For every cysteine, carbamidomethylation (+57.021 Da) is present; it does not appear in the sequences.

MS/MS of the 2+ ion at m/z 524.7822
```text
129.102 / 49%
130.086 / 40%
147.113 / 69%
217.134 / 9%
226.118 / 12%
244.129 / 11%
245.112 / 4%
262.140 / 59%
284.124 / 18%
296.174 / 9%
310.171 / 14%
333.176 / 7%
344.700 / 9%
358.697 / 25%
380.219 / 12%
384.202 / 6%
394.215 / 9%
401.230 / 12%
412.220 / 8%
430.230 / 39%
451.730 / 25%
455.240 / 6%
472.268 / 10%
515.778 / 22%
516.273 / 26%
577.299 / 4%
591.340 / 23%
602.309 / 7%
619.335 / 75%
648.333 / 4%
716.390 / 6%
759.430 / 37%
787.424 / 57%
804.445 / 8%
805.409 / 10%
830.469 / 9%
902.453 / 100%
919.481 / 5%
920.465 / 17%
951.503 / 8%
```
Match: PFRAFPADK
Confidence: 0.99
Modifications: none
Theoretical neutral mass: 1047.5502 Da
Matched intensity: 90%
Cleavages seen: 7 of 8
Fragment ions: 902.453 (b8); 619.335 (b5); 147.113 (y1); 262.140 (y2); 787.424 (b7); 129.102 (y1-H2O); 130.086 (y1-NH3); 430.230 (y4); 759.430 (a7); 516.273 (precursor-NH3 2+); 451.730 (b8 2+); 358.697 (b6 2+); 591.340 (a5); 515.778 (precursor-H2O 2+); 284.124 (internal-PAD); 310.171 (b5 2+); 401.230 (b3); 244.129 (y2-H2O); 472.268 (b4); 394.215 (b7 2+); 217.134 (a2); 951.503 (y8); 412.220 (y4-H2O); 602.309 (b5-NH3); 333.176 (y3); 455.240 (b4-NH3); 384.202 (b3-NH3); 716.390 (b6); 648.333 (y6); 245.112 (y2-NH3); 577.299 (y5)

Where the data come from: Sample details: run type: standard. The fragmentation method was HCD. Sample: chemically synthesised peptides.